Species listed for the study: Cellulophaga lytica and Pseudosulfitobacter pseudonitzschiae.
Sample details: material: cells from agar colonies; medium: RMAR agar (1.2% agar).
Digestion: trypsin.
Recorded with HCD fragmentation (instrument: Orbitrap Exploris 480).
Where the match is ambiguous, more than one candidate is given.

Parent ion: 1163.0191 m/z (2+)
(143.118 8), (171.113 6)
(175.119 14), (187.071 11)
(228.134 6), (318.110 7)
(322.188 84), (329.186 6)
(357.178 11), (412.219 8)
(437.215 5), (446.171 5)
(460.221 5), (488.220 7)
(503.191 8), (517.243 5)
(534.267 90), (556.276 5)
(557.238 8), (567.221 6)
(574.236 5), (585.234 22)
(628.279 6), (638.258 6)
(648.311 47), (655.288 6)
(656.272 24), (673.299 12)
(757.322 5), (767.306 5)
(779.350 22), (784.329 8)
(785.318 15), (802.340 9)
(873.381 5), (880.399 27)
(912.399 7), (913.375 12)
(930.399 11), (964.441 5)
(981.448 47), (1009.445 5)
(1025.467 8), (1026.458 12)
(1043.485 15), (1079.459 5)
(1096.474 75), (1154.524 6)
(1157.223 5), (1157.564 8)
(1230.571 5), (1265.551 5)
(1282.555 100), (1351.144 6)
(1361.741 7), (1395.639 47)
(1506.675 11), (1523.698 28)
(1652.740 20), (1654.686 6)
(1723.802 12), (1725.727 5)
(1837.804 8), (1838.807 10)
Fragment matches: a2 (143.118) | b2 (171.113) | y1 (175.119) | internal-GE (187.071) | b3 (228.134) | internal-GEM (318.110) | y2 (322.188) | b4 (357.178) | y3 (437.215) | internal-EMNA (446.171) | a5 (460.221) | b5 (488.220) | y4-NH3 (517.243) | y4 (534.267) | b6-NH3 (585.234) | y5 (648.311) | b7-H2O (655.288) | b7-NH3 (656.272) | b7 (673.299) | y6 (779.350) | b8-H2O (784.329) | b8-NH3 (785.318) | b8 (802.340) | y7 (880.399) | b9-NH3 (913.375) | b9 (930.399) | y8 (981.448) | b10-H2O (1025.467) | b10-NH3 (1026.458) | b10 (1043.485) | y9 (1096.474) | y10 (1282.555) | y11 (1395.639) | y12-NH3 (1506.675) | y12 (1523.698) | y13 (1652.740) | y15 (1837.804) | y15 13C (1838.807)
Shortlist:
- GLGEMNAEQLWDTTMNPDFR | 99%
Precursor error: +1.5 ppm | Explained intensity: 84% | Backbone bonds with an ion: 17 of 19 | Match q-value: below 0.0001 | Species: Cellulophaga lytica